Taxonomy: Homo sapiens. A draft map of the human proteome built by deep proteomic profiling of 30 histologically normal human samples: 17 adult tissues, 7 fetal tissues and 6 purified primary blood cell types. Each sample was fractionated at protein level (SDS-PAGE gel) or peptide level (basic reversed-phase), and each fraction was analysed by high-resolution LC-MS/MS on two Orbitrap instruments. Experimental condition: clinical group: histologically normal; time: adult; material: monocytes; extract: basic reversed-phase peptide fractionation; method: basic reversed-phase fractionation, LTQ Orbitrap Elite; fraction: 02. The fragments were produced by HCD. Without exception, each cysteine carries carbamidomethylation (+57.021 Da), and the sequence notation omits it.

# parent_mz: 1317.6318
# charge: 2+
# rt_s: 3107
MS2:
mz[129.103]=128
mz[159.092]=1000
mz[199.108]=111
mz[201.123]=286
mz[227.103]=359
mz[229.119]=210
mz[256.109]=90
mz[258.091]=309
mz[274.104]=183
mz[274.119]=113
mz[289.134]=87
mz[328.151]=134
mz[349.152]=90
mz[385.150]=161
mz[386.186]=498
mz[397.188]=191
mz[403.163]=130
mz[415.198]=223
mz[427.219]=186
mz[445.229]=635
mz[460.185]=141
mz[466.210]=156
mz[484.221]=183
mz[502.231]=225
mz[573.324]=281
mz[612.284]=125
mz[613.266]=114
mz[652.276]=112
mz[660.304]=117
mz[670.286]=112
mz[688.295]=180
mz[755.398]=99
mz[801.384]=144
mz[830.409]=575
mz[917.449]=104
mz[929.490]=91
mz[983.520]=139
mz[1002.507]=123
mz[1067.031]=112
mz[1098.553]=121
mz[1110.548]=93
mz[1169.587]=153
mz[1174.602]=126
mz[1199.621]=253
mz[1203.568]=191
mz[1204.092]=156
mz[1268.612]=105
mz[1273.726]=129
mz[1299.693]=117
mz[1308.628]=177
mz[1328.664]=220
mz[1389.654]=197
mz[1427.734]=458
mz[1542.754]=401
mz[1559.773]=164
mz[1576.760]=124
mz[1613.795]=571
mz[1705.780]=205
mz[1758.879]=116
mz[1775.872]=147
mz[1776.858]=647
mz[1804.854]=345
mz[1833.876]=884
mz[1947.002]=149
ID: EVWSEGLGYADVENRVPCKPETV
Posterior probability: 0.99
Modifications: only the fixed ones
Calculated mass: 2633.2432 Da
Precursor mass error: +2.2 ppm
Explained intensity: 83%
Protein: Serine beta-lactamase-like protein LACTB, mitochondrial (LACTB, P83111)
Residues: 137-159
Observed mass: 2633.249 Da
Ion assignments: imm(W) = 159.092 | internal-PE-CO = 199.108 | a2+ = 201.123 | internal-PE = 227.103 | b2+ = 229.119 | internal-WS-H2O = 256.109 | internal-PC = 258.091 | internal-SEG = 274.104 | internal-WS = 274.119 | internal-CK = 289.134 | internal-PET = 328.151 | internal-WSE-H2O = 385.150 | internal-PCK = 386.186 | b3-H2O+ = 397.188 | internal-WSE = 403.163 | b3+ = 415.198 | y4-H2O+ = 427.219 | y4+ = 445.229 | internal-WSEG = 460.185 | b4-H2O+ = 484.221 | b4+ = 502.231 | y5+ = 573.324 | internal-PCKPE = 612.284 | b5-H2O+ = 613.266 | a6+ = 660.304 | b6-H2O+ = 670.286 | b6+ = 688.295 | b7+ = 801.384 | y7+ = 830.409 | y16++ = 917.449 | y8+ = 929.490 | y18++ = 1002.507 | y19++ = 1067.031 | y20++ = 1110.548 | y10+ = 1199.621 | y21++ = 1203.568 | parent-H2O++ = 1308.628 | y11+ = 1328.664 | y12+ = 1427.734 | y13+ = 1542.754 | y14+ = 1613.795 | b15+ = 1705.780 | y15-H2O+ = 1758.879 | y15+ = 1776.858 | b16+ = 1804.854 | y16+ = 1833.876